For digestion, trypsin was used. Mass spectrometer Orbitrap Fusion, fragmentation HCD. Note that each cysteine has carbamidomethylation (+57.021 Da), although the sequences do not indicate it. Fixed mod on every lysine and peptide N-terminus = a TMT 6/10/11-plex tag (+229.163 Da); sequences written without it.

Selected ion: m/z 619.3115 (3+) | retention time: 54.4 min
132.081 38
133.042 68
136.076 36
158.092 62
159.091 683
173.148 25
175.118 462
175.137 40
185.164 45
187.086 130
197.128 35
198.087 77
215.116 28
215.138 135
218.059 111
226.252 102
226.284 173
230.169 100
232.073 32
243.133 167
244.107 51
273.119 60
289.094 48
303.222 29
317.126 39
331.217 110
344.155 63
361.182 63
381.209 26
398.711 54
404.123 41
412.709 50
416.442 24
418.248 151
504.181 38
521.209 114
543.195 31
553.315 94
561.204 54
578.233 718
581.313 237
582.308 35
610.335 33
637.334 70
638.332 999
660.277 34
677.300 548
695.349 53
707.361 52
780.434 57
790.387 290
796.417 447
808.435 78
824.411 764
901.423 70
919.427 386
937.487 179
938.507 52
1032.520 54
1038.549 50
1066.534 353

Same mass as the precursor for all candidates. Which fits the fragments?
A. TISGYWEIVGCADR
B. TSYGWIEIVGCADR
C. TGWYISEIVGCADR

It is B, TSYGWIEIVGCADR. Totals of matched b and y ions: 10 for A, 15 for B and 10 for C.

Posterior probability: 99%
Assignments:
- 133.042: C(cam) immonium
- 136.076: Y immonium
- 158.092: y1-NH3+
- 159.091: W immonium
- 175.118: y1+
- 215.138: int. IE-CO
- 218.059: int. GC
- 230.169: cleaved tag
- 232.073: int. CA
- 243.133: int. IE
- 244.107: int. GW
- 273.119: y2-NH3+
- 289.094: int. GCA
- 303.222: a1+
- 317.126: int. VGC
- 331.217: b1+
- 344.155: y3-NH3+
- 361.182: y3+
- 404.123: int. GCAD
- 418.248: b2+
- 504.181: y4-NH3+
- 521.209: y4+
- 553.315: a3+
- 561.204: y5-NH3+
- 578.233: y5+
- 581.313: b3+
- 610.335: a4+
- 638.332: b4+
- 660.277: y6-NH3+
- 677.300: y6+
- 790.387: y7+
- 796.417: a5+
- 824.411: b5+
- 901.423: y8-H2O+
- 919.427: y8+
- 937.487: b6+
- 1032.520: y9+
- 1038.549: a7+
- 1066.534: b7+